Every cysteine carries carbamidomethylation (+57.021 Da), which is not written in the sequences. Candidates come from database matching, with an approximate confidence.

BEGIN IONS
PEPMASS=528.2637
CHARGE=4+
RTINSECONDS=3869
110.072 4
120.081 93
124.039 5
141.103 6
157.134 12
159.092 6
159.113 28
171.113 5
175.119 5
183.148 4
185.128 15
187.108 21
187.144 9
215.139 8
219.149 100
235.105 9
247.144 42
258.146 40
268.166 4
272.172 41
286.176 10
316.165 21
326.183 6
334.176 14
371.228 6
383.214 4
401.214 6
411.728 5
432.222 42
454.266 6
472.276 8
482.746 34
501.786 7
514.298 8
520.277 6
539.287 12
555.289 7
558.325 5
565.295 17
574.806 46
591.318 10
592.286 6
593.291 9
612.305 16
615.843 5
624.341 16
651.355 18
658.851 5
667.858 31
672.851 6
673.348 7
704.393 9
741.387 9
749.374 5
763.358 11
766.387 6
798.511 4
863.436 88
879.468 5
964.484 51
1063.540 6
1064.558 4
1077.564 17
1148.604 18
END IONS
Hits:
1. GM(ox)TGTLSTDDLNALIAHAHR	0.90
Calculated mass: 2109.0273 Da
Protein: MICOS complex subunit MIC60 (Immt, A6IA90)
Organism: Rattus norvegicus
Assignments: 175.119: y1 +R | 383.214: y3 +AH | 520.277: y4 +H | 591.318: y5 +A | 704.393: y6 +I | 501.786: y9²⁺ +NAL | 558.325: y10²⁺ +L | 615.843: y11²⁺ +D | 673.348: y12²⁺ +D | 110.072: imm. H
Probably mixed in: VFSVAITPDHLEPR, 3+, precursor 527.62. Ions: 247.144: b2 | 272.172: y2 | 334.176: b3 | 401.214: y3 | 514.298: y4 | 651.355: y5 | 766.387: y6 | 863.436: y7 | 964.484: y8 | 1077.564: y9 | 1148.604: y10

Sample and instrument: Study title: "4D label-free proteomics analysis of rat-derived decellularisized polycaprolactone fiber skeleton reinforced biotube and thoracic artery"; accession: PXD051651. The sample was prepared from Rattus norvegicus. Recorded for this sample: material: decellularized polycaprolactone fiber reinforced biotube. Digestion was done with trypsin. The fragmentation method was HCD, and the measurements were made on Orbitrap Fusion.